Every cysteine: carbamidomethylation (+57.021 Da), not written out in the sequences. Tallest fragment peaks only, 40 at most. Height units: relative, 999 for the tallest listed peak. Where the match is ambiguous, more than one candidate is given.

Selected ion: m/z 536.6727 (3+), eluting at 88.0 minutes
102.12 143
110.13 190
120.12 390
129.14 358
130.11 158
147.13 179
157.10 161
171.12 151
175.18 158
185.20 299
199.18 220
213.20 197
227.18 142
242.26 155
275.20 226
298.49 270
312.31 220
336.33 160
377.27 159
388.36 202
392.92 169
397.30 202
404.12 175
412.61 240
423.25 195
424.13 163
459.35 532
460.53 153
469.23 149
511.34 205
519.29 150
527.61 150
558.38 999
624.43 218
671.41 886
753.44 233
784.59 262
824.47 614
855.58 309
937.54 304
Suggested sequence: (+26.02)-LKENLEALLVALKK
Probability: 80%
Observed mass: 1606.996 Da
Peak identities:
129.14	y1-H2O
147.13	y1
199.18	b3++
275.20	y2
336.33	y6++
377.27	b6++
388.36	y3
392.92	y7++
397.30	b3
412.61	b7++
459.35	y4
460.53	y4 isotope
469.23	b8++
511.34	b4
558.38	y5
624.43	b5
671.41	y6
753.44	b6
784.59	y7
824.47	b7
855.58	y8
937.54	b8

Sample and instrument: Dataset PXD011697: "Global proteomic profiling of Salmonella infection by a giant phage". Recorded for this sample: organism: Salmonella enterica serovar Typhimurium; material: cells; medium: M9CA medium with glucose. Enzymatic digestion was performed using trypsin. Measured on Orbitrap Fusion Lumos. MS2 resolution: low (0.5 m/z tolerance).